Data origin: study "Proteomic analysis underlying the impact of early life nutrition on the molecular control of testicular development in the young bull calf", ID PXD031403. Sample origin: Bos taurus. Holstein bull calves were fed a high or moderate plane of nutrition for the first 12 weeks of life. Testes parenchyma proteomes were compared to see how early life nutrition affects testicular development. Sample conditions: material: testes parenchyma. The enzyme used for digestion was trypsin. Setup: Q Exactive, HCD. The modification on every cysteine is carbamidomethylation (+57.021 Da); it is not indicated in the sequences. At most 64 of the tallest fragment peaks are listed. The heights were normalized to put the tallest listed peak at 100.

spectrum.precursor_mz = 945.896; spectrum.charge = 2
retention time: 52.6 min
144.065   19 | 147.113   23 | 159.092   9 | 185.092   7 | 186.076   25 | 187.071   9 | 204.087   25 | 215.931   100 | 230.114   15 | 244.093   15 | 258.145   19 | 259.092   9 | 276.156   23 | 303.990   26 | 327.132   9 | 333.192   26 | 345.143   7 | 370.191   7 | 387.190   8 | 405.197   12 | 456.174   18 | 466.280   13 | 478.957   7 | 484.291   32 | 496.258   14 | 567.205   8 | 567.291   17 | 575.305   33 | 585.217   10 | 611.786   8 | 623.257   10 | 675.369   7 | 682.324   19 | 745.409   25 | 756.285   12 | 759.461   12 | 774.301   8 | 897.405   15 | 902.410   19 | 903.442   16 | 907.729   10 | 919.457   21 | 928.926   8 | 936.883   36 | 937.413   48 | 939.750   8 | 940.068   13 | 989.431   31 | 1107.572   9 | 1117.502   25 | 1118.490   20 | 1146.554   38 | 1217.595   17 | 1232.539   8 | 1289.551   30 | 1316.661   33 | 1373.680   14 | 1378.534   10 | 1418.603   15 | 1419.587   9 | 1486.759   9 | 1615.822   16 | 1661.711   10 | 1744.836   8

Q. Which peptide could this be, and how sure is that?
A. QTGGEEGDGASGYDAYWK (firm)

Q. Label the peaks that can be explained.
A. 936.883: prec-H2O++, 989.431: y8, 1289.551: y12, 333.192: y2, 1117.502: y10, 147.113: y1, 902.410: y7, 682.324: y5, 456.174: b5-NH3, 567.291: y4, 230.114: b2, 244.093: internal GGE, 1418.603: y13, 496.258: y3, 756.285: b8-H2O, 1661.711: y16, 1378.534: b15-NH3, 585.217: b6-NH3, 159.092: immonium W, 327.132: b4-NH3, 774.301: b8, 1232.539: y11, 345.143: internal TGGE

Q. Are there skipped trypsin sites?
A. No missed cleavages.

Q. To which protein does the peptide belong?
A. Zinc finger protein 330 (ZNF330, Q32LC9), residues 238 to 255; the same sequence is also encoded elsewhere (other genes: 1).